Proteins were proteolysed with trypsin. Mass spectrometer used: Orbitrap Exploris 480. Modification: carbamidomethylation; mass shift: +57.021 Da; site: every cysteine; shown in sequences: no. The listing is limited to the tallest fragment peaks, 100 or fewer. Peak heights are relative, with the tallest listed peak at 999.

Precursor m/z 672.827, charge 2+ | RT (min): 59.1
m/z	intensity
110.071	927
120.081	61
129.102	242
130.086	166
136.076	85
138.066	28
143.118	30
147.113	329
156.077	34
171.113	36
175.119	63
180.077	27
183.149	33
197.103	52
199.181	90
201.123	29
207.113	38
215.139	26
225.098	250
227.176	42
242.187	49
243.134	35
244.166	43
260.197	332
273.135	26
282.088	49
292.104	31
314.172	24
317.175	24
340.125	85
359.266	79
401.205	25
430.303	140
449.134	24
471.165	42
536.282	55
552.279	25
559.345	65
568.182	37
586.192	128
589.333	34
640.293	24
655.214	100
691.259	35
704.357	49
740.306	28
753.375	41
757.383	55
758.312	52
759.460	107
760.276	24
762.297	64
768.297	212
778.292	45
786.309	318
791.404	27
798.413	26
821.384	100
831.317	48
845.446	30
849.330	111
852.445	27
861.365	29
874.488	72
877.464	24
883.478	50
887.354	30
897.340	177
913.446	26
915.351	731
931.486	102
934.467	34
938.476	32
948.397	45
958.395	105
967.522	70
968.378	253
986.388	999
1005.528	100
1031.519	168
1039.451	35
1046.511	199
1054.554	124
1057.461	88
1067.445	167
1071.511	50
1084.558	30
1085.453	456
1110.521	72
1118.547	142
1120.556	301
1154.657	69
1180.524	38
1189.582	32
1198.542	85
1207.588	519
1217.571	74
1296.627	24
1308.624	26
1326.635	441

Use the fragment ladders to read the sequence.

At charge 2+, a precursor m/z of 672.827 gives a neutral mass of 1343.639 Da.

y ladder as read from the C-terminus, with water plus a proton (19.018) as the base:
y1 147.113: +128.095 = K
y2 260.197: +113.084 = L/I
y3 359.266: +99.069 = V
y4 430.303: +71.037 = A
y5 559.345: +129.042 = E
y7 759.460: +200.115 = possibly L/I + S, or T + V (order not shown)
y8 874.488: +115.028 = D
y9 1005.528: +131.040 = M
y10 1120.556: +115.028 = D
y11 1207.588: +87.032 = S
End of the y ladder to MH+: 137.06 = H

Stepping through the b ions from the N-terminus, beginning from a proton (1.007):
b2 225.098: +224.091 = possibly H + S (order not shown)
b3 340.125: +115.027 = D
b4 471.165: +131.040 = M
b5 586.192: +115.027 = D
b7 786.309: +200.117 = possibly L/I + S, or T + V (order not shown)
b8 915.351: +129.042 = E
b9 986.388: +71.037 = A
b10 1085.453: +99.065 = V
b11 1198.542: +113.089 = L/I
The last b ion falls 128.09 short of MH+ minus water, which corresponds to K

Combined: HSDMD<200.117>EAVLK. These steps give only the mass of each gap. L is written for L/I.

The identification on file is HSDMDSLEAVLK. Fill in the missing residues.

200.117: SL, 200.116 by calculation
The peptide's calculated mass is 1343.639 Da.

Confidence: 99%
Annotated peaks:
- 110.07: imm(H)
- 129.10: y1-H2O
- 130.09: y1-NH3
- 143.12: internal AV-CO
- 147.11: y1
- 171.11: internal AV
- 197.10: a2
- 201.12: internal SL
- 215.14: internal LE-CO
- 225.10: b2
- 242.19: y2-H2O
- 243.13: internal LE
- 260.20: y2
- 314.17: internal LEA
- 340.13: b3
- 359.27: y3
- 401.21: internal SLEA
- 430.30: y4
- 449.13: internal SDMD
- 471.17: b4
- 559.35: y5
- 568.18: b5-H2O
- 586.19: b5
- 655.21: b6-H2O
- 758.31: a7
- 759.46: y7
- 768.30: b7-H2O
- 786.31: b7
- 874.49: y8
- 887.35: a8
- 897.34: b8-H2O
- 915.35: b8
- 958.40: a9
- 968.38: b9-H2O
- 986.39: b9
- 1005.53: y9
- 1057.46: a10
- 1067.45: b10-H2O
- 1085.45: b10
- 1120.56: y10
- 1180.52: b11-H2O
- 1189.58: y11-H2O
- 1198.54: b11
- 1207.59: y11
Likely also present: DCGTDFVFTER (2+, m/z 673.79): y1 175.12, y4 552.28, y6 798.41, y7 913.45, y9 1071.51